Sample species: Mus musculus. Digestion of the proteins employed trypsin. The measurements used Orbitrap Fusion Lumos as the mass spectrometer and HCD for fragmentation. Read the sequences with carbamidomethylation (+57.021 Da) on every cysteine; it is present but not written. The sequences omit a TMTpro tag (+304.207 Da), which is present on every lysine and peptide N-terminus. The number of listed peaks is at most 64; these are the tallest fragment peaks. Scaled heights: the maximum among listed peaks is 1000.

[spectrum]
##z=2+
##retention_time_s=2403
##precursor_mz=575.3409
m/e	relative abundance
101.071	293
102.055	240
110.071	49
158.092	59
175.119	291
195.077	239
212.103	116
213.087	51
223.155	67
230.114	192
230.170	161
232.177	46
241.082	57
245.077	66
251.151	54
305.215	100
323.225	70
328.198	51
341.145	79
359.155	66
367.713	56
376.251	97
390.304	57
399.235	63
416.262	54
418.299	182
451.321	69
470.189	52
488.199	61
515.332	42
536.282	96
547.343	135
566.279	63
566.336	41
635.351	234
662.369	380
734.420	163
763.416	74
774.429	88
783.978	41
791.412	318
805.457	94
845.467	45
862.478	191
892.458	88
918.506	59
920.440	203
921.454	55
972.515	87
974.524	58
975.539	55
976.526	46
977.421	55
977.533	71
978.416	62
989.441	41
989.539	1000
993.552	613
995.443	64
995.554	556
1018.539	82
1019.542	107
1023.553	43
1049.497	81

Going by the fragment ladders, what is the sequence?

Taking the precursor at m/z 575.3409 with its charge of 2+, we get a neutral mass of 1148.667 Da.

y series, C-terminal end first, starting from the mass of water plus a proton (19.018):
y1 175.119: +156.101 = R
y ion 416.262: +241.143 = a gap, perhaps L/I + Q
y ion 515.332: +99.070 = V
y ion 774.429: +259.097 = a gap, perhaps C(+57.02) + V, or M + Q
Taking the last y ion from MH+ leaves 375.25 = A with the terminal +304.21

b ladder, starting at 1.007 for a proton, read from the N-terminus:
b1 376.251: +375.244 = A with the terminal +304.21
b2 536.282: +160.031 = C(+57.02)
b3 635.351: +99.069 = V
b4 734.420: +99.069 = V
b5 805.457: +71.037 = A
b6 862.478: +57.021 = G
Step from the final b ion to the whole peptide (MH+ - H2O): 269.19 = a gap, perhaps L/I + R

From b 862.478, y 175.119 and the neutral mass: 113.08 = L/I

The matching sequence is ACVVAGLR, which has a calculated mass of 1148.666 Da. Caveat: nothing in these steps tells L from I.

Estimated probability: 99%
Peaks accounted for: y(1) at 175.119; b(3) at 635.351; b(6) at 862.478; b(4) at 734.420; intact tag at 305.215; b(1) at 376.251; b(2) at 536.282; b(5) at 805.457; y(7) at 774.429; y(4)-NH3 at 399.235; y(1)-NH3 at 158.092; y(4) at 416.262; y(3)-NH3 at 328.198; y(5) at 515.332; p-H2O²⁺ at 566.336